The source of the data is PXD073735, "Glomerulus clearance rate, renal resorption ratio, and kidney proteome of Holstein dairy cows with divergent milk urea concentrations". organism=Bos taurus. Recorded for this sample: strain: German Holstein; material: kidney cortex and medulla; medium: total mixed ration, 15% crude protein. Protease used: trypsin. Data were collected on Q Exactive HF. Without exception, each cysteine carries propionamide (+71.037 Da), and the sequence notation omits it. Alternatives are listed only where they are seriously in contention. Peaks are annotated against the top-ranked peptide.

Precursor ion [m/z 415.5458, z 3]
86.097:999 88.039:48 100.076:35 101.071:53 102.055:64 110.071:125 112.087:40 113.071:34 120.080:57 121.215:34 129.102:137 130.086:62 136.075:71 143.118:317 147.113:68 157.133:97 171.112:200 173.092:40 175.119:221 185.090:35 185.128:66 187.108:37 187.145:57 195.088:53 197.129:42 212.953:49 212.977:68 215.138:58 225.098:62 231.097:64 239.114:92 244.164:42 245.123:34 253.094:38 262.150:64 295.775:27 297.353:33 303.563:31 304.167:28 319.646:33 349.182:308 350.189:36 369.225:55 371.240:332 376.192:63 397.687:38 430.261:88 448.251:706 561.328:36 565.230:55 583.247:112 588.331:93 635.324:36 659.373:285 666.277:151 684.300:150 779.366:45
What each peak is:
175.119	y1
262.150	y2
349.182	y3
448.251	y4
561.328	y5
239.114	b2
583.247	b6
684.300	b7
245.123	y2-NH3
565.230	b6-H2O
666.277	b7-H2O
779.366	b8-H2O
173.092	int. TA
187.108	int. VS
187.145	int. TI-CO
197.129	int. TI-H2O
215.138	int. TI
86.097	immonium L/I
88.039	immonium D
110.071	immonium H
112.087	immonium R-NH3
Candidate peptides:
1. HTATGDTIVSSR: firm
Mods: none
Monoisotopic mass: 1243.6157 Da
Precursor error: -0.1 ppm
Explained intensity: 54%
Cleavages seen: 7 of 11
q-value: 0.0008
Observed mass: 1243.616 Da